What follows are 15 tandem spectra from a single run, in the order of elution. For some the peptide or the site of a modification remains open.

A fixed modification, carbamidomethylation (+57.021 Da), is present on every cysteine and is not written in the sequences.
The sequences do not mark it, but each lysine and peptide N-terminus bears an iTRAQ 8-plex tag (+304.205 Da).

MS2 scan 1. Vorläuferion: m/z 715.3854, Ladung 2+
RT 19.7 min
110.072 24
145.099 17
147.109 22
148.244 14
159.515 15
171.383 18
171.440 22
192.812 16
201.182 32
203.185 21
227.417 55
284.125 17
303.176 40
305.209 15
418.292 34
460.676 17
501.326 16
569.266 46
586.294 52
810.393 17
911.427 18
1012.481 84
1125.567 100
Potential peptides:
#1 LTTSHPGEQR [99%]
PTMs: only the fixed ones; Precursor neutral mass: 1428.756 Da
Annotated peaks: immonium H (110.072), internal PGE (284.125), y2 (303.176), b1 (418.292), b2-H2O (501.326), y5-NH3 (569.266), y5 (586.294), y7 (810.393), y8 (911.427), y9 (1012.481)

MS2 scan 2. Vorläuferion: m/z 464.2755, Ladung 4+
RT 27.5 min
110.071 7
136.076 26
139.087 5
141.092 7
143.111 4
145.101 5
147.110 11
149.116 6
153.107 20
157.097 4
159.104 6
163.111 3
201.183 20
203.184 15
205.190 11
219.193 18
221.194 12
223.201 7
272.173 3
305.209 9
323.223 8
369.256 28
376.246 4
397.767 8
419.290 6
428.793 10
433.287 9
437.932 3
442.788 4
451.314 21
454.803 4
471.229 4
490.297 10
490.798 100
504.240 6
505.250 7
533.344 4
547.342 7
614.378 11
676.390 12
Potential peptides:
#1 KGADIM(ox)YK [99%]
PTMs: oxidation on M6; Precursor neutral mass: 1853.073 Da
Annotated peaks: immonium Y (136.076), tag ion (305.209), b1++ (369.256), b2++ (397.767), b3++ (433.287), y1 (451.314), b4++ (490.798), b5++ (547.342), y2 (614.378)

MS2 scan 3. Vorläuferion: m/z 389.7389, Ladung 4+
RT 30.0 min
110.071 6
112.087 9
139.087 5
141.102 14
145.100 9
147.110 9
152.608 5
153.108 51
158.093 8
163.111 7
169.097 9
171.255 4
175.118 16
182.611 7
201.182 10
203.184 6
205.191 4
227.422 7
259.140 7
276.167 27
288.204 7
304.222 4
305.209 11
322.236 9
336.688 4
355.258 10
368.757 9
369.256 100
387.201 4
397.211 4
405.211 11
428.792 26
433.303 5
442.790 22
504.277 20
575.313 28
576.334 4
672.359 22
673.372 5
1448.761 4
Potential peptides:
#1 KFPAVETR [99%]
PTMs: only the fixed ones; Precursor neutral mass: 1554.926 Da
Annotated peaks: immonium R-NH3 (112.087), internal PA-CO (141.102), y1-NH3 (158.093), internal PA (169.097), y1 (175.118), y2-NH3 (259.140), y2 (276.167), tag ion (305.209), y6++ (336.688), b1++ (369.256), y3-H2O (387.201), y3 (405.211), b2++ (442.790), y4 (504.277), y5 (575.313), y6 (672.359)

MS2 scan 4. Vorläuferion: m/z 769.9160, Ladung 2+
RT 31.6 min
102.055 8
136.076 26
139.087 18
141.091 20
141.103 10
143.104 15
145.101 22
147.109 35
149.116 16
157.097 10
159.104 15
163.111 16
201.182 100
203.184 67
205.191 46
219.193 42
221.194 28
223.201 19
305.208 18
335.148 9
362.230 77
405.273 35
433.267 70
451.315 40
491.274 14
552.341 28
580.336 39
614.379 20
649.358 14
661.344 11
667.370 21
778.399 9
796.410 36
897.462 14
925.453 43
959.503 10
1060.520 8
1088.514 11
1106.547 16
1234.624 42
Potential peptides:
#1 GAFSEEYK [99%]
PTMs: only the fixed ones; Precursor neutral mass: 1537.817 Da
Annotated peaks: immonium E (102.055), immonium Y (136.076), tag ion (305.208), b1 (362.230), a2 (405.273), b2 (433.267), y1 (451.315), a3 (552.341), b3 (580.336), y2 (614.379), b4-H2O (649.358), b4 (667.370), b5-H2O (778.399), b5 (796.410), a6 (897.462), b6 (925.453), y5 (959.503), a7 (1060.520), b7 (1088.514), y6 (1106.547)

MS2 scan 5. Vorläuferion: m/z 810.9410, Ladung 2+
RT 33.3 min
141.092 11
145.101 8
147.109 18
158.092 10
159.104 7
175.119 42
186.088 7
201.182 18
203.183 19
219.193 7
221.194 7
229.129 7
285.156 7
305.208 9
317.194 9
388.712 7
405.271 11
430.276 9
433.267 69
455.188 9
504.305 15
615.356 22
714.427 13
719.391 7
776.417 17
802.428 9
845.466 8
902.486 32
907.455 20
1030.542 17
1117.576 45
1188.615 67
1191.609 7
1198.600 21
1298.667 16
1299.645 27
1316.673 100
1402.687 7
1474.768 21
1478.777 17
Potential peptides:
#1 QASQGMVGQLAAR [99%]
PTMs: only the fixed ones; Precursor neutral mass: 1619.867 Da
Annotated peaks: y1-NH3 (158.092), y1 (175.119), internal QG (186.088), y2-NH3 (229.129), internal VGQ (285.156), y3 (317.194), a1 (405.271), y4 (430.276), b1 (433.267), b2 (504.305), y6 (615.356), y7 (714.427), b4 (719.391), b5 (776.417), precursor-NH3++ (802.428), y8 (845.466), y9 (902.486), b6 (907.455), y10 (1030.542), y11 (1117.576), y12 (1188.615), b9 (1191.609)

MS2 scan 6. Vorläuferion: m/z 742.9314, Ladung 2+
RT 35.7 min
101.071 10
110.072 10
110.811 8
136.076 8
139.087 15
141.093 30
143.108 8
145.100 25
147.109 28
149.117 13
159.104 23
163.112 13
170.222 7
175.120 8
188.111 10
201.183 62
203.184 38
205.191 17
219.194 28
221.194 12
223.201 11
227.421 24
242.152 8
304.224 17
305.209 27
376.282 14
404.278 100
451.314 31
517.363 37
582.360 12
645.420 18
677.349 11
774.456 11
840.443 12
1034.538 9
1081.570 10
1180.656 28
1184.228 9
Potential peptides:
#1 VLQEEMK [99%]
PTMs: only the fixed ones; Precursor neutral mass: 1483.848 Da
Annotated peaks: immonium Q (101.071), tag ion (305.209), a1 (376.282), b1 (404.278), y1 (451.314), b2 (517.363), y2 (582.360), b3 (645.420), b4 (774.456), y4 (840.443), b6 (1034.538), y6 (1081.570)

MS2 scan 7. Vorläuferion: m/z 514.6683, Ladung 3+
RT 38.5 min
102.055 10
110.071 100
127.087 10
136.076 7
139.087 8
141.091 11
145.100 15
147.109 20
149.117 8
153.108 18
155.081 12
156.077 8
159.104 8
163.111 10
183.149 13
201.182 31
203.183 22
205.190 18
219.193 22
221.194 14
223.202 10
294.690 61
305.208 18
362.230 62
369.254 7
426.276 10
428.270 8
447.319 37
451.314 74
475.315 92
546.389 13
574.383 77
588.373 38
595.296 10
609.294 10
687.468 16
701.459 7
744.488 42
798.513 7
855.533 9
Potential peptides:
#1 GIVLGPIHK [99%]
PTMs: only the fixed ones; Precursor neutral mass: 1540.983 Da
Annotated peaks: immonium H (110.071), internal GP-CO (127.087), internal GP (155.081), y2++ (294.690), tag ion (305.208), b1 (362.230), y5++ (428.270), a2 (447.319), y1 (451.314), b2 (475.315), a3 (546.389), b3 (574.383), y2 (588.373), b4 (687.468), y3 (701.459), b5 (744.488), y4 (798.513), y5 (855.533)

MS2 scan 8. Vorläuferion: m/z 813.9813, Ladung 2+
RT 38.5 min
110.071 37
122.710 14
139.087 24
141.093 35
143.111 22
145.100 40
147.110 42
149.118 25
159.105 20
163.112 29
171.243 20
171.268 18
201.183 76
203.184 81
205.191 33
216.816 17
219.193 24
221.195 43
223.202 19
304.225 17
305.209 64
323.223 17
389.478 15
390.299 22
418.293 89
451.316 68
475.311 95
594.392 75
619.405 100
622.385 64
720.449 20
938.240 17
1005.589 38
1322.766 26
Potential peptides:
#1 IGFPSTTPAK [99%]
PTMs: only the fixed ones; Precursor neutral mass: 1625.948 Da
Annotated peaks: tag ion (305.209), a1 (390.299), b1 (418.293), y1 (451.316), b2 (475.311), a3 (594.392), y3 (619.405), b3 (622.385), y4 (720.449), y7 (1005.589)

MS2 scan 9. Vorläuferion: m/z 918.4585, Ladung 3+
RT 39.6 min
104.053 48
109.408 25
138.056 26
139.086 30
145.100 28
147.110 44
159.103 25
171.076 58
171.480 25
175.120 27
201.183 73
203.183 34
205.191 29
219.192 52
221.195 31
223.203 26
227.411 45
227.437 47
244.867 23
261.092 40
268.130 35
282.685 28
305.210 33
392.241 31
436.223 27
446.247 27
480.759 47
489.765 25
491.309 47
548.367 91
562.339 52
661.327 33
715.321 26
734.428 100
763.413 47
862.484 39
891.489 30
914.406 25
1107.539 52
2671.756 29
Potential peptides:
#1 SVASNQSEMEFSTLQDM(ox)PK [65%]
#2 SVASNQSEM(ox)EFSTLQDMPK [25%]
Localization is not certain.
Precursor neutral mass: 2752.354 Da
Annotated peaks for the leading candidate: immonium M (104.053), tag ion (305.210), b1 (392.241), b2 (491.309), y2 (548.367), b3 (562.339), b5 (763.413), b6 (891.489), b8 (1107.539)

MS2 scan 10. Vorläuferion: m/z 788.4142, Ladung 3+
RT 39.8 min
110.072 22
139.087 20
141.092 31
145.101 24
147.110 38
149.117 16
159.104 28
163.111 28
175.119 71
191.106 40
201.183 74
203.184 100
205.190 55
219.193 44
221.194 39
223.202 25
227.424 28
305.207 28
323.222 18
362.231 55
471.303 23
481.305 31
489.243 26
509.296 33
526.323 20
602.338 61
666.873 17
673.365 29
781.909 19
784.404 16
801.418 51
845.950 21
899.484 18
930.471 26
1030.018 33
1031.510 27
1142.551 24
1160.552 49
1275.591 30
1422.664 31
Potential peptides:
#1 GFKFDETEQALANER [99%]
PTMs: only the fixed ones; Precursor neutral mass: 2362.221 Da
Annotated peaks: y1 (175.119), b1 (362.231), b3++ (471.303), a2 (481.305), y4 (489.243), b2 (509.296), b6++ (666.873), y6 (673.365), b8++ (781.909), y7-NH3 (784.404), y7 (801.418), b9++ (845.950), y8 (930.471), y9 (1031.510), y10-H2O (1142.551), y10 (1160.552), y11 (1275.591), y12 (1422.664)

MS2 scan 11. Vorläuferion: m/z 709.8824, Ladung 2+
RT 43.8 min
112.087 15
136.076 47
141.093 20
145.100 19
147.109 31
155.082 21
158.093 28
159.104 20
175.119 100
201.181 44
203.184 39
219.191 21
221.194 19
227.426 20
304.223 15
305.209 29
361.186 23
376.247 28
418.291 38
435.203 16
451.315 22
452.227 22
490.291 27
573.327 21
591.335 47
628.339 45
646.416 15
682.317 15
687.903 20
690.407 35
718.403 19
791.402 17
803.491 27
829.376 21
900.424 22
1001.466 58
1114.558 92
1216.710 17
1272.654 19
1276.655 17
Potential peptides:
#1 LTAFTENYR [99%]
PTMs: only the fixed ones; Precursor neutral mass: 1417.750 Da
Annotated peaks: immonium R-NH3 (112.087), immonium Y (136.076), y1-NH3 (158.093), y1 (175.119), b1 (418.291), y3-NH3 (435.203), y3 (452.227), y5 (682.317), y6 (829.376), y7 (900.424), y8 (1001.466)

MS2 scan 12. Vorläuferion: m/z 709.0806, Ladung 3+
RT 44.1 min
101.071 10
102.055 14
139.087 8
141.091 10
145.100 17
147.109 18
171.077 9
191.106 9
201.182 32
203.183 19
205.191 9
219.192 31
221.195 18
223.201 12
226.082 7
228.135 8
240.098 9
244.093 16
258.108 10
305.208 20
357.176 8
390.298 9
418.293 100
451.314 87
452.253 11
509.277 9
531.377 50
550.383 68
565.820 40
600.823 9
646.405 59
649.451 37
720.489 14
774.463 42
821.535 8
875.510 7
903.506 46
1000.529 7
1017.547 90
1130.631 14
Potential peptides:
#1 ILDQENLSSTAVVK [99%]
PTMs: only the fixed ones; Precursor neutral mass: 2124.220 Da
Annotated peaks: immonium Q (101.071), immonium E (102.055), internal NL (228.135), internal QE-H2O (240.098), internal DQ (244.093), internal QE (258.108), tag ion (305.208), internal LDQ (357.176), a1 (390.298), b1 (418.293), y1 (451.314), b2 (531.377), y2 (550.383), b3 (646.405), y3 (649.451), y4 (720.489), b4 (774.463), y5 (821.535), a5 (875.510), b5 (903.506), b6-NH3 (1000.529), b6 (1017.547), b7 (1130.631)

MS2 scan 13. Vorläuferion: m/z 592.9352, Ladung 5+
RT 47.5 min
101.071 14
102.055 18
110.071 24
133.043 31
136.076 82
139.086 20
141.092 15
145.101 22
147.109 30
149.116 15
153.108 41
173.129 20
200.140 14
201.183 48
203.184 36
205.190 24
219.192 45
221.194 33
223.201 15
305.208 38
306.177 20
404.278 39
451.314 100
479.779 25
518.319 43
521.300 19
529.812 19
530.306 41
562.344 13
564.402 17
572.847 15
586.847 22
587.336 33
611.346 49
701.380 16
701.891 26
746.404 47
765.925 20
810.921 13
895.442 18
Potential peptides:
#1 VNFDDYTVNLGGLKDHIK [90%]
PTMs: only the fixed ones; Precursor neutral mass: 2959.640 Da
Annotated peaks: immonium H (110.071), immonium Y (136.076), tag ion (305.208), b1 (404.278), y1 (451.314), b2 (518.319), y2 (564.402), b5 (895.442)

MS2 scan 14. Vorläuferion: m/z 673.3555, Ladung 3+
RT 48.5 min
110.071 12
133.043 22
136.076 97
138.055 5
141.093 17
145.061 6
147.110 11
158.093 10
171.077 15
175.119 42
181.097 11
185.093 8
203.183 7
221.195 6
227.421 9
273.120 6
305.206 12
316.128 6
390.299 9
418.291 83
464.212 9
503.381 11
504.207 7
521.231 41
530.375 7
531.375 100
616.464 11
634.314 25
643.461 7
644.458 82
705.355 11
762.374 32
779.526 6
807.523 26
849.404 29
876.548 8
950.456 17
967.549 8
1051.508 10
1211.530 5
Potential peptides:
#1 LLIYCTTSGALGSSDR [99%]
PTMs: only the fixed ones; Precursor neutral mass: 2017.045 Da
Annotated peaks: immonium C(cam) (133.043), immonium Y (136.076), internal SG (145.061), y1-NH3 (158.093), y1 (175.119), y2-NH3 (273.120), a1 (390.299), b1 (418.291), y4 (464.212), a2 (503.381), y5-NH3 (504.207), y5 (521.231), b2 (531.375), a3 (616.464), y6 (634.314), b3 (644.458), y7 (705.355), y8 (762.374), b4 (807.523), y9 (849.404), y10 (950.456), b5 (967.549), y11 (1051.508), y12 (1211.530)

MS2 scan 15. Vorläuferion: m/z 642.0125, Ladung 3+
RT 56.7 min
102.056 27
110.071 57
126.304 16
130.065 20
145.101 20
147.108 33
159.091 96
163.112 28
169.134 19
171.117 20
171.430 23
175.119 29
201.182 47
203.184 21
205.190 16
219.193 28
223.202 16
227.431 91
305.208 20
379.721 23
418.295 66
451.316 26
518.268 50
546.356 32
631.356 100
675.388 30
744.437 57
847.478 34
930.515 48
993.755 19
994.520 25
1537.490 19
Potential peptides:
#1 LQETAM(ox)WLLSQQR [99%]
PTMs: oxidation on M6; Precursor neutral mass: 1923.016 Da
Annotated peaks: immonium E (102.056), immonium W (159.091), y1 (175.119), b1 (418.295), y4 (518.268), b2 (546.356), y5 (631.356), y6 (744.437), b5 (847.478), y7 (930.515), b6 (994.520)

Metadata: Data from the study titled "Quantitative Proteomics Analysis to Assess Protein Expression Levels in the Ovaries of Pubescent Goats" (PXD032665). Sample origin: Capra hircus. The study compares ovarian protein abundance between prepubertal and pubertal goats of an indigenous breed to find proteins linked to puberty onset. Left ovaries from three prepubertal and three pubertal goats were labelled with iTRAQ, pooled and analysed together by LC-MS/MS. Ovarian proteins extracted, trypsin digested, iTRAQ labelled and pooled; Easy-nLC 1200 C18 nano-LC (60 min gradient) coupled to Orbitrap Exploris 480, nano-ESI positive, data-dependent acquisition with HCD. Experimental condition: strain: Anhui white goat; material: ovary; itraq mix: prepubertal and pubertal ovaries. The protease here was trypsin.